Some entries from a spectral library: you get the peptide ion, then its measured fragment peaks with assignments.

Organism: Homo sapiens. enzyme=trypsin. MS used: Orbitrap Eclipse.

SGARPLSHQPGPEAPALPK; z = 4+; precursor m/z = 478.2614
169.097   7 int(AP)
181.540   3
199.108   2 int(PE-CO)
226.155   5 y2-H2O
227.103   8 int(PE)
244.166   38 y2
263.174   69 y5(2+)
282.181   8 int(PAL)
284.124   2 int(GPE)
298.140   5 int(PEA)
298.692   5 y6(2+)
312.167   3 b9(3+)
335.172   2
353.182   5
353.219   2 int(APAL)
357.250   8 y3
363.525   14 b11(3+)
372.199   3 b4
379.234   2 int(PALP)
381.177   16 int(PGPE)
389.720   2
402.735   2 y8-H2O(2+)
403.717   3 b8(2+)
411.740   5 y8(2+)
412.231   6
428.287   14 y4
429.559   5
438.890   11 b13(3+)
452.215   7 int(PGPEA)
453.749   4
462.570   2 b14(3+)
462.904   2 b14(3+) M+1
467.747   35 b9(2+)
472.757   2
473.760   3 p-H2O(4+)
474.010   3 p-NH3(4+)
488.777   2 y10(2+)
501.268   2
516.273   3 b10(2+)
525.340   69 y5
530.787   2
535.779   2 b11-H2O(2+)
536.272   3 b11-NH3(2+)
544.784   100 b11(2+)
582.337   2 b6
593.311   2 b12(2+)
596.377   16 y6
608.337   2 y18(3+)
643.834   8
649.321   4 b13-NH3(2+)
657.832   89 b13(2+)
669.369   3 b7
679.353   6
684.345   4 b14-H2O(2+)
693.351   44 b14(2+)
707.409   3 y7-H2O
725.420   6 y7
777.396   3 b16(2+)
778.433   1 a8
806.428   15 b8
822.473   4 y8
906.491   6 a9
934.486   43 b9
1088.561   2 b11
Match confidence: 0.99

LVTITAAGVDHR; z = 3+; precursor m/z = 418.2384
166.123   4
169.134   2
173.092   10 int(TA)
173.128   3 int(VT-CO)
175.119   10 y1
181.539   3
185.165   90 a2
187.144   86 int(TI-CO)
197.128   4 int(TI-H2O)
200.631   2
201.123   4 int(VT)
204.134   4
213.160   31 b2
215.139   29 int(TI)
244.129   3 int(TAA)
268.166   3
272.160   2
292.151   6 y5(2+)
294.167   2 y2-H2O
296.197   6 b3-H2O
298.176   8 int(TIT-H2O)
312.178   71 y2
313.879   3
314.207   5 b3
316.187   9 int(TIT)
327.167   2
327.670   12 y6(2+)
327.713   15
347.229   5
363.188   8 y7(2+)
369.213   8
387.224   4 int(TITA)
400.256   8
404.707   3 y8-H2O(2+)
412.235   7 p-H2O(3+)
412.569   8 p-H2O(3+) M+1
413.712   33 y8(2+)
427.205   13 y3
440.250   5
447.256   2
458.261   2
470.254   9 y9(2+)
486.256   4
511.773   5 y10-H2O(2+)
520.778   48 y10(2+)
525.770   2
526.273   7 y4
557.366   4
561.307   4 y11-H2O(2+)
570.312   7 y11(2+)
577.843   4
581.366   3 b6-H2O
583.273   4
583.295   50 y5
642.346   3
654.332   52 y6
654.418   7
709.424   2 b8-H2O
714.378   4
725.369   40 y7
741.414   7
808.406   4 y8-H2O
826.416   100 y8
939.500   4 y9
Match confidence: 0.99